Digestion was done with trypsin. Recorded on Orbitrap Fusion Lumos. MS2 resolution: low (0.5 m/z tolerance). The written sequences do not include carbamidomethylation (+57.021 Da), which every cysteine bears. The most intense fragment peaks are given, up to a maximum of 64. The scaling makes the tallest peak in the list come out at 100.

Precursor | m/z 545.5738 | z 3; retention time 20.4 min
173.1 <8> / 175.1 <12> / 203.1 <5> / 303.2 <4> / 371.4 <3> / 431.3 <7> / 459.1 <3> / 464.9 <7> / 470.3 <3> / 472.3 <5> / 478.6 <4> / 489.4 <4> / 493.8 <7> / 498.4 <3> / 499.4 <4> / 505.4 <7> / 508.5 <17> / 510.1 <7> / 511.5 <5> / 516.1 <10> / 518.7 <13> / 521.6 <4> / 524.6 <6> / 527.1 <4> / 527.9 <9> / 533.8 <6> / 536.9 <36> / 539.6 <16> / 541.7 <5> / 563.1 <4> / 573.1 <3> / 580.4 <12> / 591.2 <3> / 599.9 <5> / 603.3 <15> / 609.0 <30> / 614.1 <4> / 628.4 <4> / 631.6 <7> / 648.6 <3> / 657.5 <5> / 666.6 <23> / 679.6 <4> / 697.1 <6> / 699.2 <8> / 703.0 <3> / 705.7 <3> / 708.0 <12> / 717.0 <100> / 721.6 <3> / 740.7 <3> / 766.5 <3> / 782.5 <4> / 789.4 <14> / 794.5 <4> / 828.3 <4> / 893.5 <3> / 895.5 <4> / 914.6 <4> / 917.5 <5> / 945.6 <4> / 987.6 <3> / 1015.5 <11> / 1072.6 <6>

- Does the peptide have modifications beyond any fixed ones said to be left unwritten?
  No, none.

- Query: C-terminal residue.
  Arginine, symbol R.

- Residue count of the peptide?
  The peptide has 17 residues.

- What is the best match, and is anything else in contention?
  AMTDGSGPEADGDGAKR
Est. probability: 0.99

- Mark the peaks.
    175.1 y_1
  303.2 y_2
  431.3 y_4
  603.3 y_6
  789.4 y_8
  1015.5 y_10
  508.5 y_10++
  1072.6 y_11
  536.9 y_11++
  580.4 y_12++
  609.0 y_13++
  666.6 y_14++
  717.0 y_15++
  782.5 y_16++
  203.1 b_2
  917.5 b_10
  527.9 y_11-H2O++
  708.0 y_15-H2O++
  828.3 b_9-H2O
  539.6 p-H2O+++

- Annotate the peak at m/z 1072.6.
  The ion at m/z 1072.6 is y_11, corresponding to the last 11 residues (GPEADGDGAKR), charge 1+.

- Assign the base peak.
  The ion at m/z 717.0 is y_15++, corresponding to the last 15 residues (TDGSGPEADGDGAKR), charge 2+.

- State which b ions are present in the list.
  b2 and b10.